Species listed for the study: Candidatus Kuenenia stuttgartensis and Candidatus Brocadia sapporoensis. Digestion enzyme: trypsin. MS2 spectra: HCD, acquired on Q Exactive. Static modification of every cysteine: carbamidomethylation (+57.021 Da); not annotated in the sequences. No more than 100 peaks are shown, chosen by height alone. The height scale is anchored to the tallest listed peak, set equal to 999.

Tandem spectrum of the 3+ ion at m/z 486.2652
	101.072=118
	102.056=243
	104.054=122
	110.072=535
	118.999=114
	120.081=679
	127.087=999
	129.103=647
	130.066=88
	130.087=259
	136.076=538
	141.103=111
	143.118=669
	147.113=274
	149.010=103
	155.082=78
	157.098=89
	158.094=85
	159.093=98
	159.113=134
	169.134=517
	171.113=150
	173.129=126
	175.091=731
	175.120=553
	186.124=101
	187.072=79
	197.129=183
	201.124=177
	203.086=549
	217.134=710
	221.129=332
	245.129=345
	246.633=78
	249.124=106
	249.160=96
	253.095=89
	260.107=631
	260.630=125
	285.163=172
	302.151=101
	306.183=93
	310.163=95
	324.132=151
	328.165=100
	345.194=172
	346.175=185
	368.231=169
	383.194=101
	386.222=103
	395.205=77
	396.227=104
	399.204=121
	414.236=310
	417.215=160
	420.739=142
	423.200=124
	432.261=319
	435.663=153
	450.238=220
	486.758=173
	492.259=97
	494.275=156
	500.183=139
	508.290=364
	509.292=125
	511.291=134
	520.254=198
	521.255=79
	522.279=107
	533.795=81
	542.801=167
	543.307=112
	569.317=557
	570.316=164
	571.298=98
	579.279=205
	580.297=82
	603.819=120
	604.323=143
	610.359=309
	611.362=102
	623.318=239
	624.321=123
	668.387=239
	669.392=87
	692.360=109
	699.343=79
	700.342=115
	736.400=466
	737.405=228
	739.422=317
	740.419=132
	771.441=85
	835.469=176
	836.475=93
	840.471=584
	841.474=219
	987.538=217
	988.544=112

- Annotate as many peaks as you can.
  104.054	imm M
110.072	imm H
120.081	imm F
158.094	y1-NH3
175.091	a2
175.120	y1
203.086	b2
260.107	b3
285.163	y5 2+
328.165	internal PFT-H2O
346.175	internal PFT
395.205	internal HGSI
417.215	internal PFTA
420.739	y8 2+
432.261	y4
494.275	y9 2+
533.795	y10-H2O 2+
542.801	y10 2+
543.307	y10 2+ isotope
569.317	y5
570.316	y5 isotope
668.387	y6
669.392	y6 isotope
739.422	y7
840.471	y8
841.474	y8 isotope
987.538	y9
988.544	y9 isotope

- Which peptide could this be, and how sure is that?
  AMGIPFTAVHGSIR
How sure: 99%
Could also be: none in contention

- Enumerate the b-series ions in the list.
  b2 and b3.

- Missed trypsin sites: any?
  Count: 0.

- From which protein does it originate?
  Cysteine desulfurase (nifS, Q1Q2D8, Kuenenia stuttgartiensis), residues 337 to 350.